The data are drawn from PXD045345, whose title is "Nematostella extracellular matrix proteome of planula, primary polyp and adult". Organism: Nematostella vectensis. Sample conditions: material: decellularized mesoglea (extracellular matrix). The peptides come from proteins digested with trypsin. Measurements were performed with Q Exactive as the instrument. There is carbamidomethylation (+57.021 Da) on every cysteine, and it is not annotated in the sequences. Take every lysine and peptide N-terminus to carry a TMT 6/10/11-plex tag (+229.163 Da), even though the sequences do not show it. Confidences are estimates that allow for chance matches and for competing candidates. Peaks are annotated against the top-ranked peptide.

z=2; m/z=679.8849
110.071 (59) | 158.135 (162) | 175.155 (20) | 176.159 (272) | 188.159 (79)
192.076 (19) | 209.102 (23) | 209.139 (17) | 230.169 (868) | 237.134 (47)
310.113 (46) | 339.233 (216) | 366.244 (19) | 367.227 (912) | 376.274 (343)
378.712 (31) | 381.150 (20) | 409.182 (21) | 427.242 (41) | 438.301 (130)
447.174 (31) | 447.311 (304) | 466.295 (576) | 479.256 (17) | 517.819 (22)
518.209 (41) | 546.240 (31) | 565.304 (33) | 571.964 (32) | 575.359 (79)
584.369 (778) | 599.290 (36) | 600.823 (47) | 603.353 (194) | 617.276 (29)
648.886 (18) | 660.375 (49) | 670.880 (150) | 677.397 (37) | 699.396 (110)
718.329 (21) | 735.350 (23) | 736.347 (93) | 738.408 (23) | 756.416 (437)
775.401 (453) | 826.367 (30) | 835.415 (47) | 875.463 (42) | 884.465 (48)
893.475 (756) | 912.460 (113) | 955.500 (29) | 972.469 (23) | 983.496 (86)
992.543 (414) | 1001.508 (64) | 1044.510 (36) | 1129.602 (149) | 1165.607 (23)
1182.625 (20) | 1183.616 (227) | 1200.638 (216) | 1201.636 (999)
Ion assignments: 376.274 y1 +K | 447.311 y2 +A | 584.369 y3 +H | 699.396 y4 +D | 756.416 y5 +G | 378.712 y5²⁺ | 893.475 y6 +H | 992.543 y7 +V | 367.227 b1 +H | 466.295 b2 +V | 603.353 b3 +H | 660.375 b4 +G | 775.401 b5 +D | 912.460 b6 +H | 983.496 b7 +A | 738.408 y5-H2O | 875.463 y6-H2O | 339.233 a1 | 438.301 a2 | 575.359 a3 | 884.465 a6 | 955.500 a7 | 670.880 precursor-H2O²⁺ | 209.102 HA internal | 209.139 VH-CO internal | 237.134 VH internal | 310.113 HGD internal | 381.150 GDHA internal | 409.182 VHGD internal | 447.174 HGDH internal | 110.071 H immonium | 230.169 cleaved tag
Best hit: HVHGDHAK (very strong)
Modified residues: only the fixed ones | Theoretical neutral mass: 1357.7621 Da | Precursor error: -5.0 ppm | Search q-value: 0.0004 | Protein: Coronin (NEMVEDRAFT_v1g12130, A7SAI2) | Protein positions: 12-19 | Precursor neutral mass: 1357.755 Da